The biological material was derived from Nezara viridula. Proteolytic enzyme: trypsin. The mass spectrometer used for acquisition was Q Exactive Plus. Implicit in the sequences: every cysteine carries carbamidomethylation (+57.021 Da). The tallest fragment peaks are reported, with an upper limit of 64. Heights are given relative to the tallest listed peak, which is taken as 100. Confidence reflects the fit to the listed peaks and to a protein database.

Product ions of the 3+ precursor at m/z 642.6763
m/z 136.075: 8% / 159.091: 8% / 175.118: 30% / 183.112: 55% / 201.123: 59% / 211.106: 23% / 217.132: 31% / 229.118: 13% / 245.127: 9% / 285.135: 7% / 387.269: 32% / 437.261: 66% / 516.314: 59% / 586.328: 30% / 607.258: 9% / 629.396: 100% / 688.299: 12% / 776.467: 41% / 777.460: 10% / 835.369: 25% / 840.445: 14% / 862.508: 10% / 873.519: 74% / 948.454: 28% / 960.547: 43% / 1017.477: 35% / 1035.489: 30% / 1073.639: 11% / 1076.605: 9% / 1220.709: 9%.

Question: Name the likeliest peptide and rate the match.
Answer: EVEPNHFLSPFLEVIR
Match confidence: secure, 99%

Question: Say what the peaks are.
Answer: 175.118 y1; 387.269 y3; 516.314 y4; 629.396 y5; 776.467 y6; 873.519 y7; 437.261 y7^2+; 960.547 y8; 1073.639 y9; 1220.709 y10; 229.118 b2; 840.445 y14-H2O^2+; 211.106 b2-H2O; 688.299 b6-H2O; 835.369 b7-H2O; 948.454 b8-H2O; 1035.489 b9-H2O; 201.123 a2; 217.132 int. PF-CO; 245.127 int. PF; 285.135 int. HF

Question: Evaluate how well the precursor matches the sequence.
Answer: m/z calculated: 642.6755. Resulting error: +1.2 ppm.

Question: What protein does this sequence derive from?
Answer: SEC7 domain-containing protein (NEZAVI_LOCUS13810, A0A9P0HP99), residues 67 to 82.

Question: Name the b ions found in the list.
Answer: b2.

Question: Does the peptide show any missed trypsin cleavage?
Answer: Zero.